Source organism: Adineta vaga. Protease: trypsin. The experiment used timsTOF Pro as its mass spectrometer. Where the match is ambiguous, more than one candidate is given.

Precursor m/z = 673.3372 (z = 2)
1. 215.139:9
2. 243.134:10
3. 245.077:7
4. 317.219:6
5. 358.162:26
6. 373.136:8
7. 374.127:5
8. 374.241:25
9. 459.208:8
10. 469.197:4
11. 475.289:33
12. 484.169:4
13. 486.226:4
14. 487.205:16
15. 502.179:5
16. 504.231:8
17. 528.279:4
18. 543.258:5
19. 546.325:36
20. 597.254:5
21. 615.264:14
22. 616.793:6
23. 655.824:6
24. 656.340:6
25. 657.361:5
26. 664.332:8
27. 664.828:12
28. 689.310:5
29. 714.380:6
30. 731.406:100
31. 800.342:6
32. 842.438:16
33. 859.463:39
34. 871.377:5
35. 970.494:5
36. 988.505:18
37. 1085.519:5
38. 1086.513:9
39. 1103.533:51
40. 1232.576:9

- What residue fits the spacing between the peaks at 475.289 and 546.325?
  With a residue mass of 71.037, alanine (A) matches the gap of 71.036.

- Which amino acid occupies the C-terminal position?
  Lysine (K)

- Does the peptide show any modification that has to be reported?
  No modification to report.

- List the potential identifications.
  - LEDEQGQATGLGK, 99%

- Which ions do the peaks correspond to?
  317.219 y3 | 374.241 y4 | 475.289 y5 | 546.325 y6 | 731.406 y8 | 859.463 y9 | 988.505 y10 | 1103.533 y11 | 1232.576 y12 | 616.793 y12++ | 243.134 b2 | 358.162 b3 | 487.205 b4 | 615.264 b5 | 800.342 b7 | 871.377 b8 | 657.361 y7-NH3 | 714.380 y8-NH3 | 842.438 y9-NH3 | 970.494 y10-H2O | 1085.519 y11-H2O | 1086.513 y11-NH3 | 469.197 b4-H2O | 597.254 b5-H2O | 215.139 a2 | 459.208 a4 | 664.332 precursor-H2O++ | 664.828 precursor-NH3++ | 245.077 int. ED | 373.136 int. DEQ | 502.179 int. EDEQ

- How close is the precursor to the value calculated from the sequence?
  The theoretical value, m/z 673.3333, yields a relative error of +5.7 ppm.